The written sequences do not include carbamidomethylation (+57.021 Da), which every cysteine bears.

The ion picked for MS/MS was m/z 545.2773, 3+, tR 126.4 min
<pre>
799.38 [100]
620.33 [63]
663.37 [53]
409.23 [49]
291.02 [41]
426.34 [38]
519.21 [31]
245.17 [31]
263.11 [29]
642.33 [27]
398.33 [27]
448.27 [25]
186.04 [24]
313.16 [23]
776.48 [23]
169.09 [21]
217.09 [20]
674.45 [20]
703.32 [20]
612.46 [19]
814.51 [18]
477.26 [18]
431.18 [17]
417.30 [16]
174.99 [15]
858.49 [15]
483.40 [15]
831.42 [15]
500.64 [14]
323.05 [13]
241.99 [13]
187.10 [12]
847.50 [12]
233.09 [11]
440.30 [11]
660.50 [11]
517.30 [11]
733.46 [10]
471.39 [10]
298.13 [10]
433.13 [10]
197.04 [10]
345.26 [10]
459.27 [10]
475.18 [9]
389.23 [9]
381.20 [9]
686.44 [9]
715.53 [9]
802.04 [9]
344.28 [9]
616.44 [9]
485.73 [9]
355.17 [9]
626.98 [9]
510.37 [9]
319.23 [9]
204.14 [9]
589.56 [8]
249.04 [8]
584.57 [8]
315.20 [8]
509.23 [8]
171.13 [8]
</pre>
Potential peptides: {"LMVGQLGDSLTAEDGK": "99%"}
Modified residues: none | Formula: C68H116N18O26S | Monoisotopic mass: 1632.8029 Da | Explained intensity: 22% | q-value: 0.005 | Organism: Leishmania donovani | Residues the ladder does not order: L1-M2, G4-L6, G7-D8, G15-K16
Peak annotations: 204.14 y2, 217.09 a2, 245.17 b2, 319.23 y3, 344.28 b3, 448.27 y4, 519.21 y5, 620.33 y6, 642.33 b6, 733.46 y7, 814.51 b8

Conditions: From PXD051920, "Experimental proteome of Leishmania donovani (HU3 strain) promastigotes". Organism of origin: Leishmania donovani. Recorded for this sample: strain: HU3; material: promastigote cells; time: mid-logarithmic growth phase; medium: RPMI with 10% fetal bovine serum and hemin. Digestion enzyme: trypsin. The experiment used LTQ Orbitrap Velos as its mass spectrometer. The fragment scans are low resolution (about ±0.5 m/z).